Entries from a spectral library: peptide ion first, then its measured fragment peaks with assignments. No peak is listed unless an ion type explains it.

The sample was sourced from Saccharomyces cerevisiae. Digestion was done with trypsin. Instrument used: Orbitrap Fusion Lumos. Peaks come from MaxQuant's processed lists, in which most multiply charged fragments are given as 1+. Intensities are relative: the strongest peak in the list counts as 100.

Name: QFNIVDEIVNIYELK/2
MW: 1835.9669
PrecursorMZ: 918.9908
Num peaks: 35
200.1395 18 int. NI-CO
228.1342 14 int. NI
243.1349 6 int. EI
248.1395 28 a2
258.1239 16 b2-H2O
259.1078 21 b2-NH3
260.1975 14 y2
276.1346 34 b2
327.2039 11 int. NIV
371.2299 15 y3-H2O
372.1680 23 b3-H2O
373.1516 73 b3-NH3
389.2401 6 y3
390.1783 46 b3
457.2268 8 int. IVDE
475.2674 8 a4
485.2516 10 b4-H2O
486.2343 23 b4-NH3
503.2631 11 b4
552.3047 38 y4
585.3031 8 b5-NH3
665.3889 14 y5
699.3494 10 b6-H2O
762.4008 8 y6-NH3
779.4316 37 y6
828.3905 8 b7-H2O
878.4993 33 y7
909.9849 16 precursor-H2O^2+
941.4756 10 b8-H2O
991.5850 15 y8
1120.6276 34 y9
1235.6548 100 y10
1334.7230 91 y11
1447.8091 20 y12
1561.8501 37 y13
Probability correct: 99%

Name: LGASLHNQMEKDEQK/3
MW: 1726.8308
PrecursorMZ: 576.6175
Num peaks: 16
252.1097 4 int. HN
257.1613 5 y2-H2O
258.1451 9 y2-NH3
275.1721 9 y2
519.2429 6 y4
538.9250 11 y14^3+
635.2845 7 y10-NH3^2+
643.7943 13 y10^2+
647.3395 8 y5
700.3315 7 y11^2+
907.4208 6 y7
1149.5250 10 y9
1486.6954 30 y12
1557.7336 45 y13
1597.7308 19 y14-NH3
1614.7578 100 y14
Probability correct: 99%